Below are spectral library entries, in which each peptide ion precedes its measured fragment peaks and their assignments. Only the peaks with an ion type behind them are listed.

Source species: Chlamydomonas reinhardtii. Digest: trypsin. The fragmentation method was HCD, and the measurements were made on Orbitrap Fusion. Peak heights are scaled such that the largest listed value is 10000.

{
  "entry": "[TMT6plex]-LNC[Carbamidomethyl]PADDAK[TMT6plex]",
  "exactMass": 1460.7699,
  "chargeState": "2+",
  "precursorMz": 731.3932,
  "peakList": {"230.170": [7658, "whole tag"],"275.082": [376, "int NC[Carbamidomethyl]"],"315.259": [2377, "a1+"],"343.255": [3696, "b1+"],"376.276": [2182, "y1+"],"399.150": [327, "int PADD"],"423.233": [345, "y6++"],"429.303": [512, "a2+"],"447.313": [10000, "y2+"],"457.298": [3436, "b2+"],"562.341": [5406, "y3+"],"589.334": [3859, "a3+"],"617.329": [5183, "b3+"],"660.342": [187, "y4-NH3+"],"677.369": [1916, "y4+"],"714.384": [305, "b4+"],"722.389": [1766, "prec-H2O++"],"722.882": [5346, "prec-NH3++"],"748.404": [974, "y5+"],"757.422": [334, "a5+"],"785.418": [788, "b5+"],"845.458": [9135, "y6+"],"883.415": [310, "b6-NH3+"],"900.445": [5599, "b6+"],"988.463": [279, "y7-NH3+"],"998.452": [419, "b7-NH3+"],"1005.487": [2839, "y7+"],"1015.473": [8776, "b7+"],"1058.510": [201, "a8+"],"1086.508": [1322, "b8+"],"1101.528": [331, "y8-H2O+"],"1102.507": [651, "y8-NH3+"],"1119.532": [5346, "y8+"]}
}
Posterior probability: 99%

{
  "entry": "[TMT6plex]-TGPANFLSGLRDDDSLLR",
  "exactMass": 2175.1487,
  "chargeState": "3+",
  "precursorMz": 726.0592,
  "peakList": {"120.081": [3866, "Imm-F"],"175.119": [6145, "y1+"],"226.118": [1197, "int GPA"],"230.171": [4433, "whole tag"],"271.176": [1124, "y2-NH3+"],"288.203": [845, "y2+"],"331.218": [1776, "b1+"],"388.242": [827, "b2+"],"488.321": [7241, "y4+"],"556.329": [1325, "b4+"],"603.349": [2718, "y5+"],"615.316": [784, "y11-NH3++"],"670.374": [3945, "b5+"],"718.372": [1905, "y6+"],"720.054": [4391, "prec-H2O+++"],"729.906": [1394, "b12++"],"787.419": [4298, "b13++"],"817.445": [3212, "b6+"],"836.421": [1045, "b14-NH3++"],"844.928": [10000, "b14++"],"879.438": [918, "b15-H2O++"],"888.439": [3689, "b15++"],"894.952": [1746, "y16++"],"923.474": [3152, "y17++"],"930.509": [1536, "b7+"],"935.982": [1438, "b16-H2O++"],"944.988": [5280, "b16++"],"972.481": [1190, "y8-NH3+"],"1001.522": [6093, "b17++"],"1017.557": [901, "b8+"],"1142.587": [1883, "y10-NH3+"],"1229.607": [2744, "y11-NH3+"]}
}
Posterior probability: 99%

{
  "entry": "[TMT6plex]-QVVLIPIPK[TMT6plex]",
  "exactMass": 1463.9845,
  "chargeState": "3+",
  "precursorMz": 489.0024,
  "peakList": {"183.149": [1818, "int IP-CO"],"211.144": [656, "int IP"],"230.171": [604, "whole tag"],"237.168": [1053, "y2++"],"358.229": [469, "b1+"],"376.276": [967, "y1+"],"429.299": [111, "a2+"],"457.298": [1251, "b2+"],"473.329": [10000, "y2+"],"528.370": [164, "a3+"],"556.366": [3271, "b3+"],"586.414": [292, "y3+"],"641.456": [193, "a4+"],"669.451": [7065, "b4+"],"683.467": [1896, "y4+"],"754.542": [226, "a5+"],"782.535": [3530, "b5+"]}
}
Posterior probability: 99%

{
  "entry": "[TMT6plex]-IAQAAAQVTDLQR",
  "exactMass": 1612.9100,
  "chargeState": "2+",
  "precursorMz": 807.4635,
  "peakList": {"175.119": [3436, "y1+"],"229.119": [673, "int DL"],"230.171": [9049, "whole tag"],"286.151": [748, "y2-NH3+"],"303.177": [553, "y2+"],"315.259": [3110, "a1+"],"343.255": [5025, "b1+"],"414.291": [3072, "b2+"],"416.262": [6857, "y3+"],"514.357": [757, "a3+"],"542.350": [3367, "b3+"],"613.388": [3126, "b4+"],"632.336": [723, "y5+"],"684.424": [3405, "b5+"],"731.410": [966, "y6+"],"755.464": [2464, "b6+"],"798.460": [2703, "prec-H2O++"],"798.954": [3060, "prec-NH3++"],"859.470": [1106, "y7+"],"883.526": [2762, "b7+"],"930.502": [2222, "y8+"],"982.596": [1754, "b8+"],"1001.536": [3311, "y9+"],"1072.581": [4357, "y10+"],"1083.641": [1143, "b9+"],"1182.616": [933, "y11-H2O+"],"1183.615": [956, "y11-NH3+"],"1198.662": [4323, "b10+"],"1200.634": [3327, "y11+"],"1271.674": [10000, "y12+"],"1311.759": [1014, "b11+"]}
}
Posterior probability: 99%